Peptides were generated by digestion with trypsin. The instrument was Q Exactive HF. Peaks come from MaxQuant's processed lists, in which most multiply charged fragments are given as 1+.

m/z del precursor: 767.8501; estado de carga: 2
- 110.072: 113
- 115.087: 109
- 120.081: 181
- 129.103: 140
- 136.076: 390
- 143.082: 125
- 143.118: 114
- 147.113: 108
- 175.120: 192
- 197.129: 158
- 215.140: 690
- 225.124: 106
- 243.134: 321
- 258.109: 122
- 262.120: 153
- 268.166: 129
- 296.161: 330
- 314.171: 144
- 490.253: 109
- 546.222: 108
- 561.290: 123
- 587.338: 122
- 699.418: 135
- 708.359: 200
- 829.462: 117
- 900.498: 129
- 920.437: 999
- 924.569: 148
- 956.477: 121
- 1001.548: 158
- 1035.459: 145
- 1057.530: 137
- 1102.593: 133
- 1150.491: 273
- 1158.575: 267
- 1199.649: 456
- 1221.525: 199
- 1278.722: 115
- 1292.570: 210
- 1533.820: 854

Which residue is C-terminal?
Lysine [K].

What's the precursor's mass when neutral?
By the relation M = (m/z − 1.00728) × 2, M is 1533.686 Da.

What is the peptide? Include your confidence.
ELAADDPDFADEVK (99%)

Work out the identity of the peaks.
{"147.113": "y1", "490.253": "y4", "561.290": "y5", "708.359": "y6", "920.437": "y8", "1035.459": "y9", "1150.491": "y10", "1221.525": "y11", "1292.570": "y12", "243.134": "b2", "314.171": "b3", "129.103": "y1-18", "225.124": "b2-18", "296.161": "b3-18", "215.140": "a2", "115.087": "internal-AA-28", "143.082": "internal-AA", "258.109": "internal-AAD", "546.222": "internal-PDFAD", "120.081": "Imm-F"}